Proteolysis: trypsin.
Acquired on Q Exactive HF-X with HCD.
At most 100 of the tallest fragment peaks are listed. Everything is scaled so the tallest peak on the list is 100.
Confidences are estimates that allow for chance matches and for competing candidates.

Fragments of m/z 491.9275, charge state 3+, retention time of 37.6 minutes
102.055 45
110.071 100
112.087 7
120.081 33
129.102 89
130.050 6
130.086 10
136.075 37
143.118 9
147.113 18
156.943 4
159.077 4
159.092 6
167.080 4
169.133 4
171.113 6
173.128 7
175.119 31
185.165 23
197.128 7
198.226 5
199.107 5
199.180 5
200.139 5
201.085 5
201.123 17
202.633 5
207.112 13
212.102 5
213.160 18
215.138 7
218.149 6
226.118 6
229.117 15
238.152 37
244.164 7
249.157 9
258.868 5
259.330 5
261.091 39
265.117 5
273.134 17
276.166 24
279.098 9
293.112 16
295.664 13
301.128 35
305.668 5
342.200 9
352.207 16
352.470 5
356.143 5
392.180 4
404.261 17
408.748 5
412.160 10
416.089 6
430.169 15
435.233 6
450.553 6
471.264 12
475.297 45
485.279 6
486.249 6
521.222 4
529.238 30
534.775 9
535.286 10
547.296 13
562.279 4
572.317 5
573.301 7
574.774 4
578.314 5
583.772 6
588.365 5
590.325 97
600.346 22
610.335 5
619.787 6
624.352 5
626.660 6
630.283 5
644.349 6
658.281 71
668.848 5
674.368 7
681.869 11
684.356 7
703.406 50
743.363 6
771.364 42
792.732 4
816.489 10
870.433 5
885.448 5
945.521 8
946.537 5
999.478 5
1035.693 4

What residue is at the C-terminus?
Residue: arginine (R).

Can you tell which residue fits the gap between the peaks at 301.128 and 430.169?
The gap amounts to 129.041; the matching residue is glutamate (E) at residue mass 129.043.

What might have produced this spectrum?
HYEVEILDAKTR (0.99)

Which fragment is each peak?
mz,ion
175.12,y1
276.17,y2
404.26,y3
202.63,y3²⁺
475.30,y4
238.15,y4²⁺
590.33,y5
295.66,y5²⁺
703.41,y6
352.21,y6²⁺
816.49,y7
408.75,y7²⁺
301.13,b2
430.17,b3
529.24,b4
658.28,b5
771.36,b6
999.48,b8
572.32,y5-H2O
573.30,y5-NH3
578.31,y10-H2O²⁺
412.16,b3-H2O
273.13,a2
630.28,a5
486.25,prec-NH3³⁺
200.14,internal AK
201.12,internal EV-CO
229.12,internal EV
265.12,internal YE-CO
293.11,internal YE
342.20,internal VEI
392.18,internal YEV
521.22,internal YEVE
102.06,imm E
110.07,imm H
112.09,imm R-NH3
136.08,imm Y

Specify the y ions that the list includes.
y1, y2, y3, y4, y5, y6 and y7.

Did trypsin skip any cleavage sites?
Missed after K10; count 1.